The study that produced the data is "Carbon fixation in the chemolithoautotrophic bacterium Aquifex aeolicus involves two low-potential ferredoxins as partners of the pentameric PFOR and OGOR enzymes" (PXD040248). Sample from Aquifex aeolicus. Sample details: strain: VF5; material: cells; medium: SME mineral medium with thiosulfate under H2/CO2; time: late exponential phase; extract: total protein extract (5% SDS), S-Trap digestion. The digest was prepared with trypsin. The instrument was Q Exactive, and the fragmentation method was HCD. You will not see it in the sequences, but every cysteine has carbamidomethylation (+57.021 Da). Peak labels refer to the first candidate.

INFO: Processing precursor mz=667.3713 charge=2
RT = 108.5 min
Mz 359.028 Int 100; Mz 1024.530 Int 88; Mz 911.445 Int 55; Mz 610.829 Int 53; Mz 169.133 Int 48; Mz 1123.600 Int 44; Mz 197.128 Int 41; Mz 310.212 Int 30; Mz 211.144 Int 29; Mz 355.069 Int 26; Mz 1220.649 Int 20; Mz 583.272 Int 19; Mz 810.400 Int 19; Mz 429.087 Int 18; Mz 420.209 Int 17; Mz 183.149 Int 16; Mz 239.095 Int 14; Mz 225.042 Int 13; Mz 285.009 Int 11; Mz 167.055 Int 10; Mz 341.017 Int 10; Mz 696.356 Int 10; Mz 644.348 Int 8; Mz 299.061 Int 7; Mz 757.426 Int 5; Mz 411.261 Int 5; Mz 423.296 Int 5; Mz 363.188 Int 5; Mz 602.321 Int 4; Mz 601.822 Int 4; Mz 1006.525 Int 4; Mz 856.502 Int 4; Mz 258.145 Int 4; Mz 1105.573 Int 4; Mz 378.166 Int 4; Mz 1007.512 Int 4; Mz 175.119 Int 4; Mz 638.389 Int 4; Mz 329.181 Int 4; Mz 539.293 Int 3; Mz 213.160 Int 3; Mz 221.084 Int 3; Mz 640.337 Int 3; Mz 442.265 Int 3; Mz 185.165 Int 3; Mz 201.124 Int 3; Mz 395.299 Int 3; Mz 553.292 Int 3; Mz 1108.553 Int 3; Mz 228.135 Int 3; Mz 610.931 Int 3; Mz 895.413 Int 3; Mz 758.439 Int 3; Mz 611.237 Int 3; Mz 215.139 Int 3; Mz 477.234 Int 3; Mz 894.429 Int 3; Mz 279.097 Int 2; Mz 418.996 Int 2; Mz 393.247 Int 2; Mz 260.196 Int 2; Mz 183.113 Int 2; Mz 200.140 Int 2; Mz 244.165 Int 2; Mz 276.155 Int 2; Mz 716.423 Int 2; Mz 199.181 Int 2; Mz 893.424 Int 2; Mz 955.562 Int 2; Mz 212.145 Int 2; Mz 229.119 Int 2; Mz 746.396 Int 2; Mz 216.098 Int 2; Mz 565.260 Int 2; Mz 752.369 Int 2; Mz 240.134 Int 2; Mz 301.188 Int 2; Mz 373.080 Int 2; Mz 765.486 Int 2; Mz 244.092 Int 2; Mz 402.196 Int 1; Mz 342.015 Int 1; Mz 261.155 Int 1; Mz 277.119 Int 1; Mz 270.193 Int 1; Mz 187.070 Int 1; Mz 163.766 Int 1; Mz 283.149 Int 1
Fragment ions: 276.155 -> y2 +EK; 363.188 -> y3 +S; 420.209 -> y4 +G; 583.272 -> y5 +Y; 696.356 -> y6 +L; 810.400 -> y7 +N; 911.445 -> y8 +T; 1024.530 -> y9 +L; 1123.600 -> y10 +V; 1220.649 -> y11 +P; 610.829 -> y11 2+; 211.144 -> b2 +IP; 310.212 -> b3 +V; 423.296 -> b4 +L; 638.389 -> b6 +TN; 258.145 -> y2-H2O; 402.196 -> y4-H2O; 565.260 -> y5-H2O; 1006.525 -> y9-H2O; 1007.512 -> y9-NH3; 553.292 -> y10-H2O 2+; 601.822 -> y11-H2O 2+; 602.321 -> y11-NH3 2+; 183.149 -> a2; 395.299 -> a4; 169.133 -> int PV-CO; 185.165 -> int VL-CO; 197.128 -> int PV; 200.140 -> int NL-CO; 213.160 -> int VL; 215.139 -> int LT; 216.098 -> int TN; 228.135 -> int NL; 329.181 -> int LTN; 411.261 -> int PVLT; 442.265 -> int LTNL
Peptide matches: {"IPVLTNLYGSEK": 0.99}
Modifications: none; Theoretical neutral mass: 1332.7289 Da; Bonds covered: 10 of 11; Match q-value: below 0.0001; Taxon: Aquifex aeolicus; Neutral mass: 1332.728 Da